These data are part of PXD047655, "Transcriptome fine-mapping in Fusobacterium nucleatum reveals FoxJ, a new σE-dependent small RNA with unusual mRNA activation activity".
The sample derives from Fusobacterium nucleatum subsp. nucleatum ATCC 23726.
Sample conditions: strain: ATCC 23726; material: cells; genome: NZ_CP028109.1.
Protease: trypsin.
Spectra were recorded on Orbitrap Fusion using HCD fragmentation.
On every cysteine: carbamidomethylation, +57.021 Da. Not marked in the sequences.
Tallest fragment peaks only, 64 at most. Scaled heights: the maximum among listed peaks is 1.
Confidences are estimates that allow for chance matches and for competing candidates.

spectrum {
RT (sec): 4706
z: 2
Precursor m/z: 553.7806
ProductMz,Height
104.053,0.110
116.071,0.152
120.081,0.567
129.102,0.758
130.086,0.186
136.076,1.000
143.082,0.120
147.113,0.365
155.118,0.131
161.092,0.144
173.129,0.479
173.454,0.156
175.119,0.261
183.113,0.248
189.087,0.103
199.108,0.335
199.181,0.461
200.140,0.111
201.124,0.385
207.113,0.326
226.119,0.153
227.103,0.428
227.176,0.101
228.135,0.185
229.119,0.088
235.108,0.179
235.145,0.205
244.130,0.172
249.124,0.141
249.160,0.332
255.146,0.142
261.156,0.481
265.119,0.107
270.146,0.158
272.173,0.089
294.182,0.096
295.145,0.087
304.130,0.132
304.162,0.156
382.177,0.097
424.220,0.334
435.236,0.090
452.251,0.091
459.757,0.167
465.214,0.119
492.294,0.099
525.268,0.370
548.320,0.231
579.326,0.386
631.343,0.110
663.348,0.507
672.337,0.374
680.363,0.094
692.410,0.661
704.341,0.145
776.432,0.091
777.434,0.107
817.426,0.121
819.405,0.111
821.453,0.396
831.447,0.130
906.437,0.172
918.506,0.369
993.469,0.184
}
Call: LSSFFTYNK - 0.99
PTMs: none
Theoretical neutral mass: 1105.5444 Da
Mass error: +2.0 ppm
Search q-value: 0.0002
Protein's organism: Fusobacterium nucleatum
Residues whose order the peaks leave open: none
Fragment matches: 120.08: imm(F), 129.10: y1-H2O, 130.09: y1-NH3, 136.08: imm(Y), 147.11: y1, 173.13: a2, 183.11: b2-H2O, 201.12: b2, 244.13: y2-NH3, 261.16: y2, 270.15: b3-H2O, 382.18: int(SFF), 424.22: y3, 525.27: y4, 672.34: y5, 819.41: y6, 906.44: y7, 993.47: y8